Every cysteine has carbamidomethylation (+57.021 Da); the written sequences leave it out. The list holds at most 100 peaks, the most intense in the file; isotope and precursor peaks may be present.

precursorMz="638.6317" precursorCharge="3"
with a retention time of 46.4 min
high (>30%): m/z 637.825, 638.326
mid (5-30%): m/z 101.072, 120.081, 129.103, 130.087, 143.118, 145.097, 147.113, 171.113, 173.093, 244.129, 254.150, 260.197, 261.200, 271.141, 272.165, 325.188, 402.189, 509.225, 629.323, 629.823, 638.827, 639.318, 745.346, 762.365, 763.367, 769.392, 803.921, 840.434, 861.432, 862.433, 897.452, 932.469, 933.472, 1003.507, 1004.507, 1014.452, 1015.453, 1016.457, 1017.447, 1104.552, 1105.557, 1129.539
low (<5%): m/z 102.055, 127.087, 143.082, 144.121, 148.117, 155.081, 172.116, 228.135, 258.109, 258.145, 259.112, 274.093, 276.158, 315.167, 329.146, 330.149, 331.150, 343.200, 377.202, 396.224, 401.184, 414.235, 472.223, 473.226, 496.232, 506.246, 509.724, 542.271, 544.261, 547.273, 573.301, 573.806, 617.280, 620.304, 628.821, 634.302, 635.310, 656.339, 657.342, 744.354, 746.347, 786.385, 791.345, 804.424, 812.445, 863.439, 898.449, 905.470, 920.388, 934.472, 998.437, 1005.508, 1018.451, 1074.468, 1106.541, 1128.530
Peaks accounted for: y1+ +K 147.113; y2+ +E 276.158; y5+ +AAE 547.273; y7+ +DE 791.345; y8+ +E 920.388; y9+ +P 1017.447; y9++ 509.225; y10+ +G 1074.468; b4+ 542.271; b7+ +LGG 769.392; b8+ +A 840.434; b9+ +G 897.452; y1-H2O+ 129.103; y1-NH3+ 130.087; y2-H2O+ 258.145; y6-NH3++ 330.149; b11-H2O+ 1105.557; b11-NH3+ 1106.541; a8+ 812.445; internal-LGG 228.135; immonium Q 101.072; immonium E 102.055; y1+ iso1 148.117; y9++ iso1 509.724; b9+ iso1 898.449; y9+ iso1 1018.451
Sequences that fit:
1. RQQELGGAGPEDEAAEEK [99%]
Mods: none; Chemical formula: C77H124N24O33; Calculated monoisotopic mass: 1912.8763 Da; Backbone bonds with an ion: 9 of 17; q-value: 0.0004; Protein: ATP-dependent RNA helicase (DDX51, A0A8V1A5D6); Protein positions: 44-61; Species: Gallus gallus; Order not fixed by the main ion series: R1-E4, L5-G7, D12-E13, A14-E16

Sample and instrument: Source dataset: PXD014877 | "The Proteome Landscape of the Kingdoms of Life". Experimental condition: organism: Gallus gallus; fraction: high-pH fraction 7. Proteins were proteolysed with trypsin. Data were collected with HCD fragmentation on Q Exactive.